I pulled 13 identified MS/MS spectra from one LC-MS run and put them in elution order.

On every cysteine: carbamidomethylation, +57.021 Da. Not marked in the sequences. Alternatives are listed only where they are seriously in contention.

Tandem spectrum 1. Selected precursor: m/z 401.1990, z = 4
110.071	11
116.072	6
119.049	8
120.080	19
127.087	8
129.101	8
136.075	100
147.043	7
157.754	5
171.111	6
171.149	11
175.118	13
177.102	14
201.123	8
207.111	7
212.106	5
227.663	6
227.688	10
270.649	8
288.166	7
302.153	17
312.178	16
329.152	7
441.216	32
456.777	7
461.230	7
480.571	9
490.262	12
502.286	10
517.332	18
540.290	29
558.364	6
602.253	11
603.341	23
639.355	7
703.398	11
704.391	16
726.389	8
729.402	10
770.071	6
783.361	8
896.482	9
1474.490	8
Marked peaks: {"175.118": "y1", "312.178": "y2", "441.216": "y3", "540.290": "y4", "270.649": "y4²⁺", "639.355": "y5", "726.389": "y6", "896.482": "y8", "461.230": "y12³⁺", "212.106": "y3-H2O²⁺", "171.111": "int GL", "201.123": "int LS", "110.071": "imm(H)", "120.080": "imm(F)", "136.075": "imm(Y)"}
Peptide: YGFNSHGLSVVEHR
Assignment confidence: 99%

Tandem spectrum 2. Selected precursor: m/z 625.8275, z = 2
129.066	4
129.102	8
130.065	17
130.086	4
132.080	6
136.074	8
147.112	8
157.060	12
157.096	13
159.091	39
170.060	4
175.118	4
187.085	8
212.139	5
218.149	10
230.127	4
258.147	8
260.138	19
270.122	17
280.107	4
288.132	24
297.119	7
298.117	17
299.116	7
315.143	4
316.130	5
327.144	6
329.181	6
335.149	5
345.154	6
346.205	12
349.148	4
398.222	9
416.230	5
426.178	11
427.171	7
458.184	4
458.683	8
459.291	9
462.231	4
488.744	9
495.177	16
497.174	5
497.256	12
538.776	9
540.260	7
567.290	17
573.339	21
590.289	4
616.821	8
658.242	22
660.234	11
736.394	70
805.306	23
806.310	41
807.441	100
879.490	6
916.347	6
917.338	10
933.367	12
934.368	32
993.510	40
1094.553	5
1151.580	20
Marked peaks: {"147.112": "y1", "218.149": "y2", "346.205": "y3", "459.291": "y4", "573.339": "y5", "736.394": "y6", "993.510": "y8", "497.256": "y8²⁺", "1094.553": "y9", "1151.580": "y10", "157.096": "b2", "130.086": "y1-NH3", "329.181": "y3-NH3", "488.744": "y8-NH3²⁺", "538.776": "y9-H2O²⁺", "567.290": "y10-H2O²⁺", "129.102": "a2", "616.821": "p-H2O²⁺", "260.138": "int TW-CO", "270.122": "int TW-H2O", "288.132": "int TW", "327.144": "int GTW-H2O", "345.154": "int GTW", "349.148": "int AYN", "462.231": "int AYNL", "136.074": "imm(Y)", "159.091": "imm(W)"}
Peptide: VGTWAYNLQAK
Assignment confidence: 99%
Probably mixed in: EWQFYCCR, charge 2, m/z 624.75; its peaks: y1 175.118, b2 316.130, y2 335.149, y3 495.177, y4 658.242, y5 805.306, y6 933.367

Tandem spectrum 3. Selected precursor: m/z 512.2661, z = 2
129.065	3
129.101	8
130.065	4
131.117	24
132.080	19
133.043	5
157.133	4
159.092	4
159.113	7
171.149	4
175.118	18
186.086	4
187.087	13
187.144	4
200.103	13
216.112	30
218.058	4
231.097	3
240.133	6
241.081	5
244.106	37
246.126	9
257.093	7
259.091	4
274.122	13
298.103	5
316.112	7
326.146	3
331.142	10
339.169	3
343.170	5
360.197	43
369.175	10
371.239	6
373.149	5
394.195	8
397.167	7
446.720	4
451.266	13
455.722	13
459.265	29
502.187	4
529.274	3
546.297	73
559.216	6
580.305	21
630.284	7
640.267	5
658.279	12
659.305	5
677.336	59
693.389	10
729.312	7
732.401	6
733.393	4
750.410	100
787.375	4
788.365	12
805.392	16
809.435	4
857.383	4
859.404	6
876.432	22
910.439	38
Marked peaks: {"175.118": "y1", "451.266": "y3", "580.305": "y4", "693.389": "y5", "750.410": "y6", "910.439": "y7", "455.722": "y7²⁺", "274.122": "b2", "331.142": "b3", "732.401": "y6-H2O", "446.720": "y7-H2O²⁺", "246.126": "a2", "133.043": "imm(C(cam))"}
Peptide: LCGLEYIR
Assignment confidence: 99%
Probably mixed in: GWEEGVAQMSVGQR, charge 3, m/z 511.91; its peaks: b2 244.106, y3 360.197, b3 373.149, y4 459.265, b4 502.187, y5 546.297, b5 559.216, b6 658.279, y6 677.336, b7 729.312, y7 805.392, y8 876.432

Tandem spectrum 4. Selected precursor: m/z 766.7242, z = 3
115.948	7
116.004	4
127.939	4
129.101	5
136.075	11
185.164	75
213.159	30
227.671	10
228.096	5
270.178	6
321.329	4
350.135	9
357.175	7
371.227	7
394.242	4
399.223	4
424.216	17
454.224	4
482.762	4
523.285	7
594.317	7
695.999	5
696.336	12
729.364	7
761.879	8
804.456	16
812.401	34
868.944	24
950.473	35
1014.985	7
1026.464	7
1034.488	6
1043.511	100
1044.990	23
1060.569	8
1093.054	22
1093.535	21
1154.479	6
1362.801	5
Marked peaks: {"424.216": "y4", "523.285": "y5", "594.317": "y6", "804.456": "y8", "1060.569": "y10", "761.879": "y14²⁺", "812.401": "y15²⁺", "868.944": "y16²⁺", "950.473": "y17²⁺", "1014.985": "y18²⁺", "1043.511": "y19²⁺", "213.159": "b2", "270.178": "b3", "399.223": "b4", "129.101": "y1-H2O", "1034.488": "y19-H2O²⁺", "185.164": "a2", "371.227": "a4", "136.075": "imm(Y)"}
Peptide: IVGEYLTGMHHQQPIAVGGYK
Assignment confidence: 99%

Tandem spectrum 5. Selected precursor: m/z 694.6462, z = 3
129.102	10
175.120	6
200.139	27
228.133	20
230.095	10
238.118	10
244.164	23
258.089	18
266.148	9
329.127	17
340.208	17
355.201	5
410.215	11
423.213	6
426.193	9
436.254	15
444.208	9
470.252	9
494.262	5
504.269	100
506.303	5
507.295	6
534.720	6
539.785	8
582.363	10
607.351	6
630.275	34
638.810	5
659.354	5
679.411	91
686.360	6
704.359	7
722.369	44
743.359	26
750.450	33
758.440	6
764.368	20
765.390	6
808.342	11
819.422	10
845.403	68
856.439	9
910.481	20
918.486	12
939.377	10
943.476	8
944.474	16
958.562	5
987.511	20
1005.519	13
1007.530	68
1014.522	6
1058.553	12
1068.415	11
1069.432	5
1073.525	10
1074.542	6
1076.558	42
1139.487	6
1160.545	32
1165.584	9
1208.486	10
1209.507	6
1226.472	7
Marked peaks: {"175.120": "y1", "470.252": "y4", "630.275": "y5", "743.359": "y6", "856.439": "y7", "943.476": "y8", "1014.522": "y9", "808.342": "b7", "939.377": "b8", "1068.415": "b9", "534.720": "b9²⁺", "1226.472": "b11", "1208.486": "b11-H2O"}
Peptide: (-17.03)-QTACHLNMEASLICSAHR
Assignment confidence: 90%
Probably mixed in: KTYITDPVSAPCAPPLQPK, charge 3, m/z 695.04; its peaks: y2 244.164, y5 582.363, y6 679.411, b6 722.369, y7 750.450, b7 819.422, y8 910.481, b8 918.486, b9 1005.519, y9 1007.530, b10 1076.558

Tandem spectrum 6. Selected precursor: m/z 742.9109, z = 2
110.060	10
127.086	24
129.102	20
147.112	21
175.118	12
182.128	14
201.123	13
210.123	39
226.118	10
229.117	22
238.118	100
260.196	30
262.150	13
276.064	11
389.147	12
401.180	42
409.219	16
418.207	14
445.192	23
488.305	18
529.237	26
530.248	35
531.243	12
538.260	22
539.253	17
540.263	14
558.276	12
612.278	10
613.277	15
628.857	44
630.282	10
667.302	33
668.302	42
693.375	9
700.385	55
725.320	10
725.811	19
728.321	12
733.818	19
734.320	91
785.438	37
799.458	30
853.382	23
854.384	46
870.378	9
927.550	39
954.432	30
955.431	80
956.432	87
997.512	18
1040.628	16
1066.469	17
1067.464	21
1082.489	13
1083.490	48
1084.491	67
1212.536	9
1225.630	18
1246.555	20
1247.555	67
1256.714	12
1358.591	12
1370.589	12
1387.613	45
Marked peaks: {"147.112": "y1", "260.196": "y2", "488.305": "y4", "700.385": "y6", "799.458": "y7", "927.550": "y8", "1040.628": "y9", "1256.714": "y11", "628.857": "y11²⁺", "693.375": "y12²⁺", "229.117": "b2", "445.192": "b4", "558.276": "b5", "785.438": "b7", "997.512": "b9", "1225.630": "b11", "129.102": "y1-H2O", "540.263": "b5-H2O", "201.123": "a2"}
Peptide: VESEIKVPDVELK
Assignment confidence: 99%

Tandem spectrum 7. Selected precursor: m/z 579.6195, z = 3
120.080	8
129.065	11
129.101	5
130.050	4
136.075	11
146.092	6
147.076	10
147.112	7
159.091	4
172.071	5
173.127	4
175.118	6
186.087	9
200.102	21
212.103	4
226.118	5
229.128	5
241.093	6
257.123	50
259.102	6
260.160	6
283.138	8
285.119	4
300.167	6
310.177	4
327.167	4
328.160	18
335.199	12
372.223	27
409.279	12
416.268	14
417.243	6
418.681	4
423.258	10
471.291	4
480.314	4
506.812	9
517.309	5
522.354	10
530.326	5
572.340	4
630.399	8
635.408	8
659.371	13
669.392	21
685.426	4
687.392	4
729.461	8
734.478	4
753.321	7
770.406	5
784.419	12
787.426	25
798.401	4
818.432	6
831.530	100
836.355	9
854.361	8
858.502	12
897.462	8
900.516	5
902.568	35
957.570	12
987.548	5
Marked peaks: {"147.112": "y1", "372.223": "y3", "471.291": "y4", "572.340": "y5", "669.392": "y6", "335.199": "y6²⁺", "784.419": "y7", "212.103": "b2", "753.321": "b6", "854.361": "b7", "129.101": "y1-H2O", "836.355": "b7-H2O", "159.091": "imm(W)"}
Peptide: NPEPWETVDPTVPQK
Assignment confidence: 99%
Probably mixed in: GNSLQEILER, charge 2, m/z 579.81; its peaks: b2 172.071, y1 175.118, b3 259.102, y3 417.243, y4 530.326, y5 659.371, y6 787.426, y7 900.516, y8 987.548

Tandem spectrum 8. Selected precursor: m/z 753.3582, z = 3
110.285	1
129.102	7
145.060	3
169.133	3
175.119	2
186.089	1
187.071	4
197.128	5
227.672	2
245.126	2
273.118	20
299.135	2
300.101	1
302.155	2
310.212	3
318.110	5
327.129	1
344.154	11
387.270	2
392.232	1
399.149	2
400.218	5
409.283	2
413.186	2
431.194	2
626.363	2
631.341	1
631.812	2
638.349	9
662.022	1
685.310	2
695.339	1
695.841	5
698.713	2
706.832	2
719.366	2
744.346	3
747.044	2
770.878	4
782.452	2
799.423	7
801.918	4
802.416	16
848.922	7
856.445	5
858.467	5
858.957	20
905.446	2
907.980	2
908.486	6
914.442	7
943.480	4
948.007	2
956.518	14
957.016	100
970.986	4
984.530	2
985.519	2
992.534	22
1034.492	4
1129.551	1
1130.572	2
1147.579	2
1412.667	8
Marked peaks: {"175.119": "y1", "387.270": "y3", "631.341": "y5", "799.423": "y7", "400.218": "y7²⁺", "856.445": "y8", "1412.667": "y14", "706.832": "y14²⁺", "770.878": "y15²⁺", "848.922": "y17²⁺", "914.442": "y18²⁺", "970.986": "y19²⁺", "187.071": "b2", "318.110": "b3", "431.194": "b4", "943.480": "b9", "1129.551": "b11", "905.446": "y18-H2O²⁺", "300.101": "b3-H2O", "413.186": "b4-H2O"}
Peptide: EGMLMGVKPGEDASGPAEDLVR
Assignment confidence: 99%

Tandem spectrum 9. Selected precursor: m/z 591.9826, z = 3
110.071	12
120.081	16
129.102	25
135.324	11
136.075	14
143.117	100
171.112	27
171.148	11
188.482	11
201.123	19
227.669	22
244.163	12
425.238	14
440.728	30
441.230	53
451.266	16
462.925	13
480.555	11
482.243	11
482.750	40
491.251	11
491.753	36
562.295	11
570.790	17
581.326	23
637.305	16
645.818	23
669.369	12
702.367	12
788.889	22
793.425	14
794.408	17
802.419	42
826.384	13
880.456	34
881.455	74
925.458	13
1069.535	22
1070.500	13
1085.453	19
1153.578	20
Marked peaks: {"581.326": "y5", "925.458": "y8", "1153.578": "y10", "645.818": "y11²⁺", "702.367": "y12²⁺", "802.419": "y14²⁺", "171.112": "b2", "425.238": "b8²⁺", "482.750": "b9²⁺", "129.102": "y1-H2O", "201.123": "y4-NH3²⁺", "637.305": "y11-NH3²⁺", "793.425": "y14-H2O²⁺", "143.117": "a2", "451.266": "int SLLH", "110.071": "imm(H)", "136.075": "imm(Y)"}
Peptide: GISLLHEVDTQYSALK
Assignment confidence: 90%

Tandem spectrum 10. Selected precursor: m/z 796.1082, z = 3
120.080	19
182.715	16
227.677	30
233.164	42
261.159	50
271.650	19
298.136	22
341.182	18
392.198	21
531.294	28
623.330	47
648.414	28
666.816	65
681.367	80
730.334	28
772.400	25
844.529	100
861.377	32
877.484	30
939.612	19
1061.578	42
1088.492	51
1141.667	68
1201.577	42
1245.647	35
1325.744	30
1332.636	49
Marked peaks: {"681.367": "y7", "341.182": "y7²⁺", "877.484": "y9", "1061.578": "y11", "531.294": "y11²⁺", "1245.647": "y13", "623.330": "y13²⁺", "648.414": "b6", "844.529": "b8", "1141.667": "b11", "1325.744": "b13", "298.136": "int PEA"}
Peptide: RPLPALPVPEAPSPSPVPSPAPGR
Assignment confidence: 90%

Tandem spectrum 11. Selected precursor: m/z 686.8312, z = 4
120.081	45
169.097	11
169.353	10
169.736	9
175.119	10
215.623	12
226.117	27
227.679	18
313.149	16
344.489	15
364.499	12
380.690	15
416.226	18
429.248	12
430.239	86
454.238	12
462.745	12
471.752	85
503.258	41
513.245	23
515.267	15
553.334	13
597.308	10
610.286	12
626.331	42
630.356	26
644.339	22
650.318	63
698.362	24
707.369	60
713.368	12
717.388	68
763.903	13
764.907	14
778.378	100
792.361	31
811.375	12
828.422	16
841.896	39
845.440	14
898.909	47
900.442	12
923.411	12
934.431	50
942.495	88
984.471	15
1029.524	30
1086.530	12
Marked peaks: {"175.119": "y1", "416.226": "y4", "503.258": "y5", "650.318": "y6", "778.378": "y7", "553.334": "b6", "713.368": "b7", "792.361": "b15²⁺", "841.896": "b16²⁺", "898.909": "b17²⁺", "934.431": "b18²⁺", "380.690": "y7-H2O²⁺", "120.081": "imm(F)"}
Peptide: VPATALCVFDAHDGEVNAVQFSPGSR
Assignment confidence: 90%
Probably mixed in: GGTPAFLPSSLSPQSSLPASR, charge 3, m/z 686.36; its peaks: b4 313.149, y4 430.239, y6 630.356, b7 644.339, y7 717.388, b9 828.422, y9 942.495, y10 1029.524

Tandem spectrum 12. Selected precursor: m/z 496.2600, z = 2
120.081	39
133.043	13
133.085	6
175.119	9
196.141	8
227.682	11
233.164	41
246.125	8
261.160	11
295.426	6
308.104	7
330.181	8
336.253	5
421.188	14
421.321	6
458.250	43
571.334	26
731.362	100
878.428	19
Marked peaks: {"175.119": "y1", "458.250": "y3", "571.334": "y4", "731.362": "y5", "878.428": "y6", "261.160": "b2", "421.188": "b3", "233.164": "a2", "308.104": "int FC", "120.081": "imm(F)", "133.043": "imm(C(cam))"}
Peptide: LFCIPWR
Assignment confidence: 99%

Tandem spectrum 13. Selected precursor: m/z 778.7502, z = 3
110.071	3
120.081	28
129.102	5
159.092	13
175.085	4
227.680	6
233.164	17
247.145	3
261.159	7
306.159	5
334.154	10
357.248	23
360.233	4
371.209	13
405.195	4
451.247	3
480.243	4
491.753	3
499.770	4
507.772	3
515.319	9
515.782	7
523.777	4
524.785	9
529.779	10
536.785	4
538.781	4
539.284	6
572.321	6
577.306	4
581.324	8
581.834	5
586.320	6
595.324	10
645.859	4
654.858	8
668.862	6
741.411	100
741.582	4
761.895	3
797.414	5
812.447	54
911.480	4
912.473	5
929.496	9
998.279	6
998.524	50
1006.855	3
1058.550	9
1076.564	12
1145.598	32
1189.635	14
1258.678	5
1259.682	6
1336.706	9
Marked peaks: {"357.248": "y3", "515.319": "y5", "741.411": "y7", "371.209": "y7²⁺", "812.447": "y8", "998.524": "y9", "499.770": "y9²⁺", "1145.598": "y10", "1258.678": "y11", "929.496": "b8", "1076.564": "b9", "538.781": "b9²⁺", "1189.635": "b10", "595.324": "b10²⁺", "1336.706": "b11", "668.862": "b11²⁺", "761.895": "b12²⁺", "797.414": "b13²⁺", "129.102": "y1-H2O", "911.480": "b8-H2O", "912.473": "b8-NH3", "1058.550": "b9-H2O", "529.779": "b9-H2O²⁺", "586.320": "b10-H2O²⁺", "233.164": "int FI-CO", "247.145": "int VF", "261.159": "int FI", "306.159": "int FW-CO", "334.154": "int FW", "120.081": "imm(F)", "159.092": "imm(W)", "1259.682": "y11 iso1"}
Peptide: ESKKEDLVFIFWAPESAPLK
Assignment confidence: 90%

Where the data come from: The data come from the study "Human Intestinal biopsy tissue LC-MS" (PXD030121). Sample origin: Homo sapiens. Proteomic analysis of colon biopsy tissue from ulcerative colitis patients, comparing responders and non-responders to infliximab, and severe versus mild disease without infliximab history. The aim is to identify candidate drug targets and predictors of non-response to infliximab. Experimental condition: material: colon biopsy tissue; clinical group: severe ulcerative colitis; treatment: none (no infliximab history). Digestion protease: trypsin. Measured on Orbitrap Exploris 480 (HCD).